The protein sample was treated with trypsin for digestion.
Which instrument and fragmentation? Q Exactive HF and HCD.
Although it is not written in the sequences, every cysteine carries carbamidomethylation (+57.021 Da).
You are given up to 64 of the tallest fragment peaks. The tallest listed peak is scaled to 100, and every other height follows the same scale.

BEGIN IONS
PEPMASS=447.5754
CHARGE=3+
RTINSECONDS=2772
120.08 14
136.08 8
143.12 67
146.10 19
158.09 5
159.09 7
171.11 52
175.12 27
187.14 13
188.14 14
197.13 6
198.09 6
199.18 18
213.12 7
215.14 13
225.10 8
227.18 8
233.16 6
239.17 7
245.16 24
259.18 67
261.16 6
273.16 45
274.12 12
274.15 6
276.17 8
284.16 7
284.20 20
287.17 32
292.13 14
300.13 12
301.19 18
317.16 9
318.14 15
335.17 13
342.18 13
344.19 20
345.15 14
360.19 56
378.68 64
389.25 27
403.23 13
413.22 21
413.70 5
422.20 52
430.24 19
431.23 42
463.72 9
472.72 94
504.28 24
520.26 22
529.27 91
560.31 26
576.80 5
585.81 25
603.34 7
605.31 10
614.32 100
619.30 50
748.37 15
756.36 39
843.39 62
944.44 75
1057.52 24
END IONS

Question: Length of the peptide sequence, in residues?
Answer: 12 residues in total.

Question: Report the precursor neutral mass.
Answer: It is 1339.704 Da, since (m/z − 1.00728) × 3 gives that value.

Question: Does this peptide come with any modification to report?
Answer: None.

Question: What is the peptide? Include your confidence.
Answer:
* LGILTSHDDITR | very strong

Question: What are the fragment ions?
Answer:
175.12 → y1 +R
276.17 → y2 +T
389.25 → y3 +I
504.28 → y4 +D
619.30 → y5 +D
756.36 → y6 +H
378.68 → y6^2+
843.39 → y7 +S
422.20 → y7^2+
944.44 → y8 +T
472.72 → y8^2+
1057.52 → y9 +L
529.27 → y9^2+
585.81 → y10^2+ +I
614.32 → y11^2+ +G
171.11 → b2 +LG
284.20 → b3 +I
158.09 → y1-NH3
463.72 → y8-H2O^2+
520.26 → y9-H2O^2+
576.80 → y10-H2O^2+
605.31 → y11-H2O^2+
143.12 → a2
187.14 → internal LT-CO
197.13 → internal LT-H2O
199.18 → internal IL-CO
215.14 → internal LT
225.10 → internal SH
227.18 → internal IL

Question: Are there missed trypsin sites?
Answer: No site was missed.

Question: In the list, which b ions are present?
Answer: b2 and b3.

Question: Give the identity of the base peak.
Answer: m/z 614.32 is assigned as y11^2+, that is, the last 11 residues (GILTSHDDITR), charge 2+.